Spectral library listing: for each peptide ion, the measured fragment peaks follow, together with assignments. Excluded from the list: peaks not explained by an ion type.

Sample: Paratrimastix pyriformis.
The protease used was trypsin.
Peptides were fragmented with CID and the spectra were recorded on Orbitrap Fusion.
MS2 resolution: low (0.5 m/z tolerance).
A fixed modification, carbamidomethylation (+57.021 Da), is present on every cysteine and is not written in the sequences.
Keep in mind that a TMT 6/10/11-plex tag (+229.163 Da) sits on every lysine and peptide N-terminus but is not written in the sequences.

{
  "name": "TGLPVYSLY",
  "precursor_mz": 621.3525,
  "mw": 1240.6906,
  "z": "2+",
  "ms2": [[295.2,16,"y2+"],[382.1,16,"y3+"],[501.3,33,"b3+"],[545.2,29,"y4+"],[612.4,47,"precursor-H2O++"],[697.4,52,"b5+"],[741.4,25,"y6+"],[860.6,38,"b6+"],[929.7,100,"b7-H2O+"],[947.6,57,"b7+"],[1060.7,10,"b8+"]]
}
Probability correct: 99%

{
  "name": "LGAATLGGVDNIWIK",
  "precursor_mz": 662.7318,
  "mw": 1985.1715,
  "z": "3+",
  "ms2": [[338.3,3,"y3++"],[343.2,4,"b1+"],[376.3,56,"y1+"],[377.3,3,"y1+ M+1"],[407.4,2,"b7++"],[435.8,6,"b8++"],[471.3,6,"b3+"],[485.3,24,"b9++"],[489.3,53,"y2+"],[490.4,4,"y2+ M+1"],[542.7,10,"b10++ or b4+"],[591.0,5,"b11-H2O++"],[599.8,20,"b11++"],[647.5,18,"b12-H2O++"],[656.5,50,"b12++"],[675.4,100,"y3+"],[676.5,11,"y3+ M+1"],[749.6,76,"b13++"],[756.6,20,"b6+"],[788.5,3,"y4+"],[806.1,51,"b14++"],[813.5,8,"b7+"],[870.6,13,"b8+"],[902.5,2,"y5+"],[969.6,10,"b9+"],[970.7,2,"b9+ M+1"],[1017.7,4,"y6+"],[1084.9,7,"b10+"],[1198.8,13,"b11+"],[1199.8,3,"b11+ M+1"],[1311.9,11,"b12+"],[1313.0,2,"b12+ M+1"]]
}
Probability correct: 99%